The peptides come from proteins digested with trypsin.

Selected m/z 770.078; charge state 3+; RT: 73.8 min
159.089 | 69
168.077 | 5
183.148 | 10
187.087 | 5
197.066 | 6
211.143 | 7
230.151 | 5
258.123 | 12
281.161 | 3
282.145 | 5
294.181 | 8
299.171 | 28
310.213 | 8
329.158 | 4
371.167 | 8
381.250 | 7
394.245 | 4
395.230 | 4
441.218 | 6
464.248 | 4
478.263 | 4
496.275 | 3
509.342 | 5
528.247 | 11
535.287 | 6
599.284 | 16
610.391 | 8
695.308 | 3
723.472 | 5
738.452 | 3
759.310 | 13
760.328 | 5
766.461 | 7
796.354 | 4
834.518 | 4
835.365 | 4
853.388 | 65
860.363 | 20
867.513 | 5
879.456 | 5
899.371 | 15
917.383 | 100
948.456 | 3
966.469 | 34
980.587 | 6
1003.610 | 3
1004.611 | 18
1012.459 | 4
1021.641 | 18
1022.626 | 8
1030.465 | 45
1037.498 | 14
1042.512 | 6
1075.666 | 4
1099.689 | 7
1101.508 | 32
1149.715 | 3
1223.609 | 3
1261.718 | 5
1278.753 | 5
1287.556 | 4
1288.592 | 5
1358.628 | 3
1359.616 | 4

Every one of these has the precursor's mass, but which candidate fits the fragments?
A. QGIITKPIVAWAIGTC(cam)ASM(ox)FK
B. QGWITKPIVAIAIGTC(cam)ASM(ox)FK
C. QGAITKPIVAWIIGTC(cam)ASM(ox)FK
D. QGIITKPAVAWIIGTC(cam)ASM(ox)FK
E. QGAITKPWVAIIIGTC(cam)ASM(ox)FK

A, peptide QGIITKPIVAWAIGTC(cam)ASM(ox)FK. Matches (b and y ions) = 14 for A, 10 for B, 9 for C, 11 for D and 9 for E.

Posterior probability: 99%
Peaks accounted for: 159.09: Imm-W; 168.08: b2-H2O; 183.15: internal PI-CO; 211.14: internal PI; 230.15: internal TK; 258.12: internal AW; 281.16: b3-H2O; 282.15: b3-NH3; 294.18: y2; 299.17: b3; 310.21: internal PIV; 329.16: internal AWA; 381.25: internal PIVA; 394.25: b4-H2O; 395.23: b4-NH3; 441.22: y3; 464.25: y4-CH4SO; 496.28: b5-NH3; 528.25: y4; 535.29: y5-CH4SO; 599.28: y5; 738.45: b7; 759.31: y6; 766.46: b15-H2O++; 834.52: b8-NH3; 853.39: y8-CH4SO; 860.36: y7; 899.37: y8-H2O; 917.38: y8; 966.47: y9-CH4SO; 1004.61: b10-NH3; 1012.46: y9-H2O; 1021.64: b10; 1030.47: y9; 1101.51: y10; 1261.72: b12-NH3; 1278.75: b12; 1358.63: y12